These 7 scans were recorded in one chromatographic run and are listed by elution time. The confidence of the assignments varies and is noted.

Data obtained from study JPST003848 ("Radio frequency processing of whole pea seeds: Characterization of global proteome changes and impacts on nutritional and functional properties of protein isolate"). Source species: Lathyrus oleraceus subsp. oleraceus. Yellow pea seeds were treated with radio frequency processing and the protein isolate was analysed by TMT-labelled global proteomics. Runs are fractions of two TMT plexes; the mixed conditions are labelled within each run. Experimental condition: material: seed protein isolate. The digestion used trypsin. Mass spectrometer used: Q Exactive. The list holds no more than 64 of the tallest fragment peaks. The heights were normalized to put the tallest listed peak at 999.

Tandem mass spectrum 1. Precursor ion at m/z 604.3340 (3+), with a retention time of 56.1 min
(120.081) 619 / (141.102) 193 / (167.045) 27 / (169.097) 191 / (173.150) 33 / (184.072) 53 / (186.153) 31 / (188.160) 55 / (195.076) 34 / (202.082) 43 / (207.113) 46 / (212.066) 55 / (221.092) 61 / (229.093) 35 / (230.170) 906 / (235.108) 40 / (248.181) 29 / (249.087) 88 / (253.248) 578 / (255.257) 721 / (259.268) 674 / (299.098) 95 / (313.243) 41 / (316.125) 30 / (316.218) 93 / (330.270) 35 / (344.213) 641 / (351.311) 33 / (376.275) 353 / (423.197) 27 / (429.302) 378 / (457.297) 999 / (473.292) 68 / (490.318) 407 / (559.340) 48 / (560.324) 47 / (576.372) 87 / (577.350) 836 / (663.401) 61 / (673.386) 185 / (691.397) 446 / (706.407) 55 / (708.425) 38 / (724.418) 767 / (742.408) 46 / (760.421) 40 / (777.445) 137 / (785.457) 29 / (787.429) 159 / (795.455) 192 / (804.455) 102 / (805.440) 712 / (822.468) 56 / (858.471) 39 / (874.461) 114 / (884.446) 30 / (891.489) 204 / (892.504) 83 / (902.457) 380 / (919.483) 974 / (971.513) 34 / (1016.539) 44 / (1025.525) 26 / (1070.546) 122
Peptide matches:
- (+229.16)-NIFSNNPAFSNK(+229.16), probability 99%
Peak annotations: {"457.30": "b2", "919.48": "b6", "230.17": "intact tag", "577.35": "y3", "724.42": "y4", "805.44": "b5", "344.21": "b1", "120.08": "imm F", "691.40": "b4", "490.32": "y2", "902.46": "b6-NH3", "429.30": "a2", "376.28": "y1", "891.49": "a6", "141.10": "internal PA-CO", "795.46": "y5", "169.10": "internal PA", "673.39": "b4-H2O", "787.43": "b5-H2O", "777.45": "y5-H2O", "1070.55": "b8-NH3", "316.22": "a1", "576.37": "a3", "892.50": "y6", "473.29": "y2-NH3", "663.40": "a4", "706.41": "y4-H2O", "184.07": "internal SN-H2O", "559.34": "y3-H2O", "560.32": "y3-NH3", "207.11": "internal FS-CO", "1016.54": "b7", "202.08": "internal SN", "235.11": "internal FS", "229.09": "internal NN", "316.13": "internal SNN"}

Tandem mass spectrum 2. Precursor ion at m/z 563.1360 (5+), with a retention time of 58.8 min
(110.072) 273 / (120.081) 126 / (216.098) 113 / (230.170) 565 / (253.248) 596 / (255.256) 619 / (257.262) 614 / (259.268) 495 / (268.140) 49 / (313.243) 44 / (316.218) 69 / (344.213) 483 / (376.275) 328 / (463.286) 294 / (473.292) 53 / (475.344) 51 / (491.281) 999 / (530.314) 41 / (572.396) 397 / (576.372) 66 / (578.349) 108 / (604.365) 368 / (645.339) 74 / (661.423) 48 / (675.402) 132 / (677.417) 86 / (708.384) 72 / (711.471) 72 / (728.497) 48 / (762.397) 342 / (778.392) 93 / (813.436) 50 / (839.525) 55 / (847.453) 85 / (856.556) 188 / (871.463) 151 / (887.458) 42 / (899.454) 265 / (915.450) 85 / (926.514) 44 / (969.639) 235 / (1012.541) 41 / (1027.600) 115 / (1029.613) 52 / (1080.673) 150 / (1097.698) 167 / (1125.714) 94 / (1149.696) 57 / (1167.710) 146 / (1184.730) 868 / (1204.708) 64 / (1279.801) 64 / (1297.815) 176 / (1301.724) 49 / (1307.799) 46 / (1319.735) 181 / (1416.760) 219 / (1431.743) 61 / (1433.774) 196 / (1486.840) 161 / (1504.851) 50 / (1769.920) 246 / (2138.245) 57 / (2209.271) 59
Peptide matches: no reliable match

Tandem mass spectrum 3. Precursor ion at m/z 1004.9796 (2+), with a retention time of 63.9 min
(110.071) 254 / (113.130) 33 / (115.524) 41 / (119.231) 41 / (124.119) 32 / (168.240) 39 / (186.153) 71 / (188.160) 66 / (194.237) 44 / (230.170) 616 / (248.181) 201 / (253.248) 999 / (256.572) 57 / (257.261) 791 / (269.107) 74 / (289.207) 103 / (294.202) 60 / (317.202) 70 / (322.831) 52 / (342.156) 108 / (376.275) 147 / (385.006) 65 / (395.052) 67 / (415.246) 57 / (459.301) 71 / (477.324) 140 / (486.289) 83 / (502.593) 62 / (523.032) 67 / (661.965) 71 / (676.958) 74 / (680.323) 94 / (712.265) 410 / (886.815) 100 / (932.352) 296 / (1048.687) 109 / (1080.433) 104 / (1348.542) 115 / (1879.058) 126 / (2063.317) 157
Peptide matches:
- [+229.1629]-SC[+45.9877]MDYGFHMAITK[+229.1629] with an M+1 precursor, probability 70%
Peak annotations: {"230.17": "intact tag", "712.27": "b4", "932.35": "b6", "110.07": "imm H", "376.28": "y1", "477.32": "y2", "342.16": "internal GFH", "289.21": "a1", "317.20": "b1"}

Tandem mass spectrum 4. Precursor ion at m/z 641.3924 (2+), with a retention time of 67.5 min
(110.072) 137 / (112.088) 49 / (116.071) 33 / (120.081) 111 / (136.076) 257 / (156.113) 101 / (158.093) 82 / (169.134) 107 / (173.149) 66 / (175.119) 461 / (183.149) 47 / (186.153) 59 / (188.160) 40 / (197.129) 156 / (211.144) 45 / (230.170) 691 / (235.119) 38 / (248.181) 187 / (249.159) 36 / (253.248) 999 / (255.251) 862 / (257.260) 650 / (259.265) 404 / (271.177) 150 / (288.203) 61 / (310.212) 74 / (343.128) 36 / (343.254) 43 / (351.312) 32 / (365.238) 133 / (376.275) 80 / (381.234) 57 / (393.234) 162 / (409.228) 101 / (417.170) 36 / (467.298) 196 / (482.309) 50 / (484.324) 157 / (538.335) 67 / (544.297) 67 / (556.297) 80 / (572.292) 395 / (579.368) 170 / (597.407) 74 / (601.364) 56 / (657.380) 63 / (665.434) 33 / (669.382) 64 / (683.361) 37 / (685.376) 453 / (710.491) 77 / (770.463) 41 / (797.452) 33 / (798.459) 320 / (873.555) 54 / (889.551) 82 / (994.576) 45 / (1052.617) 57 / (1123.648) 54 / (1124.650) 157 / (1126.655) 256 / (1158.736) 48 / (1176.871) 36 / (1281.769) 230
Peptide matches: none found

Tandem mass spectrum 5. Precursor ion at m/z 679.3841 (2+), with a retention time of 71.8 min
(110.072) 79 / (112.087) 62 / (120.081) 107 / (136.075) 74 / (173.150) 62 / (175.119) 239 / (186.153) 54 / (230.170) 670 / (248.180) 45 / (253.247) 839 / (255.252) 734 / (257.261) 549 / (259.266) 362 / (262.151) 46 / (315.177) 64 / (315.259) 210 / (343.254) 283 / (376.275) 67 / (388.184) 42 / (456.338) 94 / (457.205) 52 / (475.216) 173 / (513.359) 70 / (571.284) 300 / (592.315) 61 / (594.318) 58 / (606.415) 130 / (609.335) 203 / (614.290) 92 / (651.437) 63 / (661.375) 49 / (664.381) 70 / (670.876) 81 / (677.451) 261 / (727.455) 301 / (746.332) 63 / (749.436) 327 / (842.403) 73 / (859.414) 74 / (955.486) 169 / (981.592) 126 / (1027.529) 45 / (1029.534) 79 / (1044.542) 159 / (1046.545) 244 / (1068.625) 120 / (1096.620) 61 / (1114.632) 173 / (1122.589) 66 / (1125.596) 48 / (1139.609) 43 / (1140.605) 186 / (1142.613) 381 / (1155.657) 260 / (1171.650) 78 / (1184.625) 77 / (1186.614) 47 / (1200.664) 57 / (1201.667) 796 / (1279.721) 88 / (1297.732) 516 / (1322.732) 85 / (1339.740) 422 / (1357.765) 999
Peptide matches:
- (+229.16)-IIGVDLFSSR plus a sodium ion in place of a proton (+21.982 Da), site not determined, probability 40%
Peak annotations: {"1357.77": "parent", "230.17": "intact tag", "749.44": "b5", "343.25": "b1", "175.12": "y1", "315.26": "a1", "609.34": "y5", "1068.63": "a8", "120.08": "imm F", "456.34": "b2", "670.88": "parent-NH3 2+", "513.36": "b3", "112.09": "imm R-NH3", "592.32": "y5-NH3", "1096.62": "b8", "262.15": "y2"}

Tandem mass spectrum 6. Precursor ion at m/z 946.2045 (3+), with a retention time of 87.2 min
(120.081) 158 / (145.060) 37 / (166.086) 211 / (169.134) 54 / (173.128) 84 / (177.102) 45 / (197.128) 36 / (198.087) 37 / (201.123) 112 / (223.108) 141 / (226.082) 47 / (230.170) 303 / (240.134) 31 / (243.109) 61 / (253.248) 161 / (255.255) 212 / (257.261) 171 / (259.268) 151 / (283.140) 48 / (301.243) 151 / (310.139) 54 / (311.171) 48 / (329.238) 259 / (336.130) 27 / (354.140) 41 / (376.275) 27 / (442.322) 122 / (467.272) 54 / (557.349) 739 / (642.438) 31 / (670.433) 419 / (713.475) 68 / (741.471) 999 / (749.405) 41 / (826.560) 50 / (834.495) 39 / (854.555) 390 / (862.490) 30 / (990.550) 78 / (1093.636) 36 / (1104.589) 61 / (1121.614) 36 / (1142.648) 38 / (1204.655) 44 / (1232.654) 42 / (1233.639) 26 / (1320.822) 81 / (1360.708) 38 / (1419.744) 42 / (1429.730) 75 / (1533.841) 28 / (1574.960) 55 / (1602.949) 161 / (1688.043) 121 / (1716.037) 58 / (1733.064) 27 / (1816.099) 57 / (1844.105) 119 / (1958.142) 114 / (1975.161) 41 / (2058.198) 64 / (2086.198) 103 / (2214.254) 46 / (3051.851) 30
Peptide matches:
- (+229.16)-VLDLAIPVNRPGQIQNQQSILSGF, probability 99%
Peak annotations: {"741.47": "b5", "557.35": "b3", "670.43": "b4", "854.56": "b6", "230.17": "intact tag", "329.24": "b1", "166.09": "y1", "1602.95": "b13", "120.08": "imm F", "301.24": "a1", "223.11": "y2", "442.32": "b2", "1688.04": "a14", "1844.11": "b15", "1958.14": "b16", "201.12": "internal SI", "2086.20": "b17", "173.13": "internal SI-CO", "1320.82": "b10", "713.48": "a5", "2058.20": "a17", "243.11": "internal QN", "1716.04": "b14", "1816.10": "a15", "1574.96": "a13", "310.14": "y3", "467.27": "internal PVNR", "169.13": "internal PV-CO", "826.56": "a6", "283.14": "internal PGQ", "311.17": "internal PVN", "2214.25": "b18", "145.06": "internal SG", "197.13": "internal PV", "642.44": "a4"}

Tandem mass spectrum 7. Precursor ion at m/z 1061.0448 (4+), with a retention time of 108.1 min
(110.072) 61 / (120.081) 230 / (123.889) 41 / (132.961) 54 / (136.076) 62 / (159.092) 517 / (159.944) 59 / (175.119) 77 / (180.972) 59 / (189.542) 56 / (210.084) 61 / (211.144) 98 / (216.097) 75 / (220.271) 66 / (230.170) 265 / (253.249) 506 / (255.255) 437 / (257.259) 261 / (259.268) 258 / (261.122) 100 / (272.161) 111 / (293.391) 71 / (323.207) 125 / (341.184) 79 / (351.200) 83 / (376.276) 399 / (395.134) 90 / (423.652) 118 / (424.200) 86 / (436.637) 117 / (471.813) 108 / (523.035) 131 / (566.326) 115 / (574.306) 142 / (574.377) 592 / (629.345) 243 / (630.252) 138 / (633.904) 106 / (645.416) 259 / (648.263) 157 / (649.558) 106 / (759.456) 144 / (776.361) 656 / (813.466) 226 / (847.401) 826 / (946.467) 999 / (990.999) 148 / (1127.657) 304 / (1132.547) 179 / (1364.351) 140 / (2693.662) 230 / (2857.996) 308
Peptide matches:
- (+229.16)-SAADSDAVWNQFLPSDSNFIASVVSQFPSLANAPTK(+229.16) with an M+1 precursor, probability 45%
- (+229.16)-SAADSDAVWNQFLPSDSN(+0.98)FIASVVSQFPSLANAPTK(+229.16), probability 20%
- (+229.16)-SAADSDAVWN(+0.98)QFLPSDSNFIASVVSQFPSLANAPTK(+229.16), probability 15%
- (+229.16)-SAADSDAVWNQFLPSDSNFIASVVSQ(+0.98)FPSLANAPTK(+229.16), probability 5%
Deamidation and a 13C precursor both add about 1 Da.
Peak annotations, assuming the first: {"946.47": "b8", "847.40": "b7", "776.36": "b6", "574.38": "y3", "159.09": "imm W", "376.28": "y1", "1127.66": "y9", "230.17": "intact tag", "645.42": "y4", "120.08": "imm F", "813.47": "y6-NH3", "1132.55": "b9", "648.26": "internal PSDSNF", "759.46": "y5", "574.31": "b4", "323.21": "y4 2+", "272.16": "internal IAS", "211.14": "internal LP", "216.10": "internal SQ"}